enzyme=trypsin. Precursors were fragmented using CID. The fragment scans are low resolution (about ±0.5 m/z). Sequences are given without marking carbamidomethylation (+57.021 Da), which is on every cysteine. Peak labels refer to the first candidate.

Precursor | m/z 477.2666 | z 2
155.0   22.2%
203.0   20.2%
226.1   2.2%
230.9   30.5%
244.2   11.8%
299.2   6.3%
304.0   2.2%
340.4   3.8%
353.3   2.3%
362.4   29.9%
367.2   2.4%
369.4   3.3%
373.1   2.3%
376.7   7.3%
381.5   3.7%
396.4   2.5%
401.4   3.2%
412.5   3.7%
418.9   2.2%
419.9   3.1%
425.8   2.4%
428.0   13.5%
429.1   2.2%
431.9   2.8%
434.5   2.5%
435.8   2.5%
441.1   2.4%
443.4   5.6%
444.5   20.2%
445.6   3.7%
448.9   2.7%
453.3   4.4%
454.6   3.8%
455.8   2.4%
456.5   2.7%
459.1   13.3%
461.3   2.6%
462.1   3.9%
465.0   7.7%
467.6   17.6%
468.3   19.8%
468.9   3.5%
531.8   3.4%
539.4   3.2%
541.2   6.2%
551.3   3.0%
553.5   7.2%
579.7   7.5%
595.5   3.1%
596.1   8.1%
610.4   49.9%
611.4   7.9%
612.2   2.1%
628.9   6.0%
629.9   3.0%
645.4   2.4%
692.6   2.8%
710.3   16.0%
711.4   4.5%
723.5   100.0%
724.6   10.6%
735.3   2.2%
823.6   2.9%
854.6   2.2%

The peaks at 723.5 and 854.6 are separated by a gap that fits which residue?
Spacing 131.1 -> methionine (M), residue mass 131.0.

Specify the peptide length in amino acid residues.
It contains 9 residues.

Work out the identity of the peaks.
y2 +PK 244.2, y5 +ATH 553.5, y6 +G 610.4, y7 +L 723.5, y7++ 362.4, y8 +M 854.6, y8++ 428.0, b2 +VM 230.9, b4 +LG 401.4, b7 +ATH 710.3, a2 203.0, precursor-H2O++ 468.3, y6 isotope 611.4, b7 isotope 711.4, y7 isotope 724.6

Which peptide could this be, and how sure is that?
{"VMLGATHPK": "confident, 99%"}